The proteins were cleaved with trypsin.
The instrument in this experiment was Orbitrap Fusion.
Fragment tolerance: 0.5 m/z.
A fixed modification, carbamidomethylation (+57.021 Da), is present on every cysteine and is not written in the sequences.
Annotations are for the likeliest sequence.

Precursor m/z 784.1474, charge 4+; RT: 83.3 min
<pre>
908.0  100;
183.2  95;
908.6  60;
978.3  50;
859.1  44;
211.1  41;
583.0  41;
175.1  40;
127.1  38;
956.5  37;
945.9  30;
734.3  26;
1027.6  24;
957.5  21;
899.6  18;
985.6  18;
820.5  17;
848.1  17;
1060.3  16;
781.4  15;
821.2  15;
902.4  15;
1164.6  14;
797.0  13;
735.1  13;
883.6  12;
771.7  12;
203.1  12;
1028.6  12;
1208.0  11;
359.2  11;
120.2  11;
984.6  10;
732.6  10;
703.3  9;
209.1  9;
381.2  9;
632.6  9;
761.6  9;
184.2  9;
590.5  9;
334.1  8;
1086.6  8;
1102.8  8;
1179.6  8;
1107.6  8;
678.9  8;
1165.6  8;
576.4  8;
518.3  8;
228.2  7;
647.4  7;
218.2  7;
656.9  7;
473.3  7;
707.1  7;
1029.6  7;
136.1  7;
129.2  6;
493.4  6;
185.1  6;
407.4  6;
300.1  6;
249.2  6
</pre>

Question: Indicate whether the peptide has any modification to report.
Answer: No, none.

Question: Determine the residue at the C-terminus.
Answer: Lysine, i.e. K.

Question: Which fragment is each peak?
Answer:
- y27 3+, 908.0
- y26 3+, 859.1
- y12 2+, 583.0
- a2, 175.1
- y10, 956.5
- y28 3+, 945.9
- y15 2+, 734.3
- y11, 1027.6
- y10 isotope, 957.5
- y9, 899.6
- b19 2+, 985.6
- y25 3+, 820.5
- y22 2+, 1060.3
- y12, 1164.6
- y24 3+, 797.0
- b2, 203.1
- y11 isotope, 1028.6
- F immonium, 120.2
- y7, 703.3
- y3, 381.2
- y13 2+, 632.6
- y12 isotope, 1165.6
- y4, 518.3
- a6, 647.4
- y2, 218.2
- y22 3+, 707.1
- Y immonium, 136.1
- y1-H2O, 129.2
- b3, 300.1

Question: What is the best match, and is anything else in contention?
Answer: AMPIFDALRPPGDVADGFVHAGPVGAGHYAK
Certainty: 0.99

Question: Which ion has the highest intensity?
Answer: The peak at m/z 908.0 is assigned to y27 3+, which represents the last 27 residues (FDALRPPGDVADGFVHAGPVGAGHYAK), charge 3+.

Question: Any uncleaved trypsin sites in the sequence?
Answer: No missed sites.

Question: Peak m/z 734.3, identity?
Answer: At m/z 734.3: y15 2+, corresponding to the last 15 residues (GFVHAGPVGAGHYAK), charge 2+.